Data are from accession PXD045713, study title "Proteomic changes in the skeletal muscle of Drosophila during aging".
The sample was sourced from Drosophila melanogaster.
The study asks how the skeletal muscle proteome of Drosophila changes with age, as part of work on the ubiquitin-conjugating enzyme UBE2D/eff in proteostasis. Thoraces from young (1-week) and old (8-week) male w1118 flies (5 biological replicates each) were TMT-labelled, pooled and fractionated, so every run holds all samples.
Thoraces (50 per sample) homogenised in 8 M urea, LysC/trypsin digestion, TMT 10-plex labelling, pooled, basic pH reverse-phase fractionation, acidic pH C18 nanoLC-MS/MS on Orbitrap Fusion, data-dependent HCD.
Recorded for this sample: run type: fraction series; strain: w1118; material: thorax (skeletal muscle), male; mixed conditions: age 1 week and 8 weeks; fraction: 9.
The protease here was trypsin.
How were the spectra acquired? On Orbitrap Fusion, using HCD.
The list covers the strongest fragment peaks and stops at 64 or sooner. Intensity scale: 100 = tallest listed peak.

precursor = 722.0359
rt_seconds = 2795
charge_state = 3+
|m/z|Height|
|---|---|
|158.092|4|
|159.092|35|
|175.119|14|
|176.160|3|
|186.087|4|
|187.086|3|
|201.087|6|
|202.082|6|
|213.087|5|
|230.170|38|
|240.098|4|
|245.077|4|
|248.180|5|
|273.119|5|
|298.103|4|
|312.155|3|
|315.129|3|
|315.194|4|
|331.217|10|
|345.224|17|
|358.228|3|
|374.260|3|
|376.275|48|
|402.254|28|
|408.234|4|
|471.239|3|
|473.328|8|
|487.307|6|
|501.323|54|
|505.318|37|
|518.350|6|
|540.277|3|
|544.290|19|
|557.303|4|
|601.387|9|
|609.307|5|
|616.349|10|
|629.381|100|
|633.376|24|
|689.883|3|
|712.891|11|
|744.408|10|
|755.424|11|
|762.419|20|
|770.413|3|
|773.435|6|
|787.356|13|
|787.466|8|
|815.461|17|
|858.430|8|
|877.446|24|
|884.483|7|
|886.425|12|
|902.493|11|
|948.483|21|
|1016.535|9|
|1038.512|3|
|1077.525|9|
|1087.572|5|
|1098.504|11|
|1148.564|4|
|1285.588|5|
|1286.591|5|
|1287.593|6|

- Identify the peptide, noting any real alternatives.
    [TMT6plex]-TAVQWSNAEADEQEK[TMT6plex] (confidence 0.99)

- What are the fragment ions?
  m/z 629.38: b4
m/z 501.32: b3
m/z 376.28: y1
m/z 230.17: tag ion
m/z 505.32: y2
m/z 159.09: immonium W
m/z 402.25: b2
m/z 633.38: y3
m/z 877.45: y5
m/z 948.48: y6
m/z 762.42: y4
m/z 815.46: b5
m/z 902.49: b6
m/z 744.41: y4-H2O
m/z 616.35: y3-NH3
m/z 331.22: b1
m/z 1016.54: b7
m/z 1077.53: y7
m/z 601.39: a4
m/z 787.47: a5
m/z 473.33: a3
m/z 884.48: b6-H2O
m/z 487.31: y2-H2O
m/z 202.08: internal SN
m/z 201.09: internal AE
m/z 273.12: internal SNA
m/z 1087.57: b8
m/z 186.09: internal NA
m/z 158.09: internal NA-CO
m/z 245.08: internal DE
m/z 1148.56: y8
m/z 374.26: a2
m/z 315.13: internal NAE

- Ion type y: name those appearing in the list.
  y1, y2, y3, y4, y5, y6, y7 and y8.

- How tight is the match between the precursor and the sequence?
  Compared with the calculated m/z (722.0356), the error amounts to +0.4 ppm.